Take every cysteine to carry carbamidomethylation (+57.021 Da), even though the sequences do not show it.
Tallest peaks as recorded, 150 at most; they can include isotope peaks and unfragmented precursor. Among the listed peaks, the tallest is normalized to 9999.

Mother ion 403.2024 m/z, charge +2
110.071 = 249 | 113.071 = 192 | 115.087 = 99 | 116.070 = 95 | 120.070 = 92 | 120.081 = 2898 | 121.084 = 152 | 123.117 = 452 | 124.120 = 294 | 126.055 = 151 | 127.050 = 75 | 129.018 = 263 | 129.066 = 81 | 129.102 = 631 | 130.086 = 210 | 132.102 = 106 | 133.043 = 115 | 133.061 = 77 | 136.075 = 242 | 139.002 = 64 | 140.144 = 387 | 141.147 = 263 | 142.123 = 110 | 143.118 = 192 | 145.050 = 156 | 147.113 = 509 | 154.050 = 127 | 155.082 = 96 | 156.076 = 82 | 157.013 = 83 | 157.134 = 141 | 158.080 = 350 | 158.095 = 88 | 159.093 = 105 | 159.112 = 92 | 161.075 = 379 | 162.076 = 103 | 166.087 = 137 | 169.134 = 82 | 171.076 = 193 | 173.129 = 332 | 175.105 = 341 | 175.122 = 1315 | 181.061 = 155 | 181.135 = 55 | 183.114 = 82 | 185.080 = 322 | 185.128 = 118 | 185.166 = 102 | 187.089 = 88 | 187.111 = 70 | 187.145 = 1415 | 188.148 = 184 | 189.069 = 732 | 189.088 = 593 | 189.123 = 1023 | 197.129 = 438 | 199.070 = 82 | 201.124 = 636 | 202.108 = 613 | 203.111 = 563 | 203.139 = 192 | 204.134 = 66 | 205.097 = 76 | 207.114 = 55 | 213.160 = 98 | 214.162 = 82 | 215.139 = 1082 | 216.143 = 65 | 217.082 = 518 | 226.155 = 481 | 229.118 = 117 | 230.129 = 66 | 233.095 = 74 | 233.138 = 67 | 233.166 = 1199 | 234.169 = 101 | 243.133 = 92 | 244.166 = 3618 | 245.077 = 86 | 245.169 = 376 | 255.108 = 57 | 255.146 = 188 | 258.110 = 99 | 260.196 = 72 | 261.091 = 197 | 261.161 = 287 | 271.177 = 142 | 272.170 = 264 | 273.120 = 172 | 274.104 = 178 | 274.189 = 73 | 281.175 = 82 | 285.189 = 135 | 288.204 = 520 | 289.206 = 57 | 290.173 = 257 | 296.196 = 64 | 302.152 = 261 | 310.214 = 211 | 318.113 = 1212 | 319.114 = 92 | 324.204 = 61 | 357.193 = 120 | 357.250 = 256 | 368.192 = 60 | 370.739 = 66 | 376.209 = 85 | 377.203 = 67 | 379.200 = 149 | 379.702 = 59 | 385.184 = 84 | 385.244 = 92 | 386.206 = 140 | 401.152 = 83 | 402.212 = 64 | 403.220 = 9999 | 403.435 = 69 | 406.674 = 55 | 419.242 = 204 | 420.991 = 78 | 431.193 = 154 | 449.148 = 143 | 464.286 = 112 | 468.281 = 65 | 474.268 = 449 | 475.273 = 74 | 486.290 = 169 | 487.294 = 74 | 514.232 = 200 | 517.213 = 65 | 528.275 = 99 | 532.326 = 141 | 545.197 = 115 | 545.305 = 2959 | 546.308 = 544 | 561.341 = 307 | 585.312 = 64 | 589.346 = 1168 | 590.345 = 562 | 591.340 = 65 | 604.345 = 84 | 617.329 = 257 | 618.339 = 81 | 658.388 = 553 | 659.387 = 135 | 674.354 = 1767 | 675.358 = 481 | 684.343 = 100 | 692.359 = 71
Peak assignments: 147.113 is y1, 244.166 is y2, 357.250 is y3, 486.290 is y4, 617.329 is y5, 674.354 is y6, 189.069 is b2, 449.148 is b4, 129.102 is y1-H2O, 130.086 is y1-NH3, 226.155 is y2-H2O, 468.281 is y4-H2O, 161.075 is a2, 318.113 is int. GME, 431.193 is int. GMEI, 162.076 is a2 isotope, 245.169 is y2 isotope, 319.114 is int. GME isotope, 487.294 is y4 isotope, 675.358 is y6 isotope
Potential peptides:
* MGMEIPK [99%]
Modifications: none; Molecular formula: C34H60N8O10S2; Theoretical neutral mass: 804.3874 Da; Precursor mass error: +3.6 ppm; Matched intensity: 21%; Backbone bonds with an ion: 6 of 6; Source protein: Amine oxidase [flavin-containing] (mao, Q6NSN2); Location: 126-132; Organism: Danio rerio; Order not fixed by the main ion series: none

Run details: Sample origin: Danio rerio. The sample: material: gut; genotype: wild type. Digestion: trypsin. Fragmentation: HCD; instrument: Orbitrap Exploris 480.